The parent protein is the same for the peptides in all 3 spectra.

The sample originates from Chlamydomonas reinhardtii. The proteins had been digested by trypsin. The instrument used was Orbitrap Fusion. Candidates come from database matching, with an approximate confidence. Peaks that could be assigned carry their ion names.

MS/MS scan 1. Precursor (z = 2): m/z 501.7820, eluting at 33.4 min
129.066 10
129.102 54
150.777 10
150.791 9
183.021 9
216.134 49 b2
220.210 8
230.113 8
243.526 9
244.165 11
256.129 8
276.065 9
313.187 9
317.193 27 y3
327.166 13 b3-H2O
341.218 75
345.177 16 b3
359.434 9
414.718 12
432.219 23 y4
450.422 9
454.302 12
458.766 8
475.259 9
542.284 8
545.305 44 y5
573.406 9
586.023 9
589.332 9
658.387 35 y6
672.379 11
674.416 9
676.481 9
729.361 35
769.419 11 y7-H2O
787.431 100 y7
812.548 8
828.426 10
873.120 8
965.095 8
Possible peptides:
1. SKEILDAAR	0.99

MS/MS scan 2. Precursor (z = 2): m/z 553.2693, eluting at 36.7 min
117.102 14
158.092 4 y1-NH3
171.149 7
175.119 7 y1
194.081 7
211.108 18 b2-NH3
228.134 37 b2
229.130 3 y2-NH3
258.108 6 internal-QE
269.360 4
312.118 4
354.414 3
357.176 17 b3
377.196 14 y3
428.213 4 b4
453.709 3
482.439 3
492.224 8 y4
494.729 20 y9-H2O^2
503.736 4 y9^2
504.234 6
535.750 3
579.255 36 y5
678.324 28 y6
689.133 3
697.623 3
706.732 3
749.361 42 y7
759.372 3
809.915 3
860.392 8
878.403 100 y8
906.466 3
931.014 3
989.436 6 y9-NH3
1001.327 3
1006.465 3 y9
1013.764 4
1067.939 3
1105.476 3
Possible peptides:
1. VQEAVSDMAR	0.99

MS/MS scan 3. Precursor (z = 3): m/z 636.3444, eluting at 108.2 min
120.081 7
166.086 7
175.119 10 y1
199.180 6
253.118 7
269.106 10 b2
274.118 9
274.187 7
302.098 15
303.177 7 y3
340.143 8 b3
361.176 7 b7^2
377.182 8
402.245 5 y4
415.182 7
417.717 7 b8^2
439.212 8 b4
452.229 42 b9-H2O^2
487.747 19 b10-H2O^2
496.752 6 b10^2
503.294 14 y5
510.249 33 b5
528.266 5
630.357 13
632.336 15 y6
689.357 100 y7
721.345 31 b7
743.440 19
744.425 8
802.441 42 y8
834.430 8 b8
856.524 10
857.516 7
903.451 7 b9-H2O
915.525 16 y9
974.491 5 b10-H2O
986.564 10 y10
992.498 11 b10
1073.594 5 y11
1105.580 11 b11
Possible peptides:
1. MHAVAPNLSALIGETVGAR	0.99

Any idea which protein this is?
Nucleolar protein 56 (CHLRE_12g525200v5, A0A2K3D4E7).

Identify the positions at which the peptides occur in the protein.
VQEAVSDMAR (31-40), SKEILDAAR (243-251), MHAVAPNLSALIGETVGAR (291-309).

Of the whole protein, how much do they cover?
Of 503 residues, they cover 38 (8%).